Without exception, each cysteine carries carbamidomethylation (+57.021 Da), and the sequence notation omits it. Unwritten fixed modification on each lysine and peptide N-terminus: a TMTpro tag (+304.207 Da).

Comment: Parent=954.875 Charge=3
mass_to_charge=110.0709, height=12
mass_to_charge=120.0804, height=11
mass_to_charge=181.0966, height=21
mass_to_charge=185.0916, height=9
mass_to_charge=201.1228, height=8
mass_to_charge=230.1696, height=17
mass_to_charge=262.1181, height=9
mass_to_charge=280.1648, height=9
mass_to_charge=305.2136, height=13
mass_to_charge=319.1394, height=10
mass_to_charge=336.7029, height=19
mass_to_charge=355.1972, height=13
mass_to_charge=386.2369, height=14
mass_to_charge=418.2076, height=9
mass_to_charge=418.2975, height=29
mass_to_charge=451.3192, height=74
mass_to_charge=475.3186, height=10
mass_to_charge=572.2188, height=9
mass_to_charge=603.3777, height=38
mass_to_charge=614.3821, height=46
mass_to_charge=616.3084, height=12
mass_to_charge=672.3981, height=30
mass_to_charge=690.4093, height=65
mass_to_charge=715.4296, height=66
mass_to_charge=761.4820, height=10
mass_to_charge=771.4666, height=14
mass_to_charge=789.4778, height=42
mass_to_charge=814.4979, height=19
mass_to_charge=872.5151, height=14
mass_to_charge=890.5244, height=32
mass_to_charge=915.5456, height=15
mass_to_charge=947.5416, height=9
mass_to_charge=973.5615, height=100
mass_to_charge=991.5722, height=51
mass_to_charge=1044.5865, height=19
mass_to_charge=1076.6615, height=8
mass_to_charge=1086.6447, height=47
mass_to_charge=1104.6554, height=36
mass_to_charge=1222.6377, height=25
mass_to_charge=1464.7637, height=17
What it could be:
1. LGQSVTTIPTVGFNVETVTYK | 99%
Modifications: only the fixed ones
Calculated mass: 2861.6036 Da
Species: Mus musculus
Observed mass: 2861.603 Da
Residues whose order the peaks leave open: P9-V15
Annotation: 120.0804 [imm F] | 201.1228 [int VT] | 262.1181 [int FN] | 305.2136 [cleaved tag] | 319.1394 [int GFN] | 355.1972 [int PTVG] | 418.2076 [int VGFN] | 418.2975 [b1] | 451.3192 [y1] | 475.3186 [b2] | 603.3777 [b3] | 614.3821 [y2] | 616.3084 [int PTVGFN] | 672.3981 [b4-H2O] | 690.4093 [b4] | 715.4296 [y3] | 761.4820 [a5] | 771.4666 [b5-H2O] | 789.4778 [b5] | 814.4979 [y4] | 872.5151 [b6-H2O] | 890.5244 [b6] | 915.5456 [y5] | 973.5615 [b7-H2O] | 991.5722 [b7] | 1044.5865 [y6] | 1076.6615 [a8] | 1086.6447 [b8-H2O] | 1104.6554 [b8]

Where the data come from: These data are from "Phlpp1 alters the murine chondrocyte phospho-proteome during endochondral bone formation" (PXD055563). The sample originates from Mus musculus. Recorded for this sample: material: chondrocytes; extract: total protein (unenriched); fraction: 03. The proteins underwent trypsin digestion. Measurements were performed with Orbitrap Fusion Lumos as the instrument.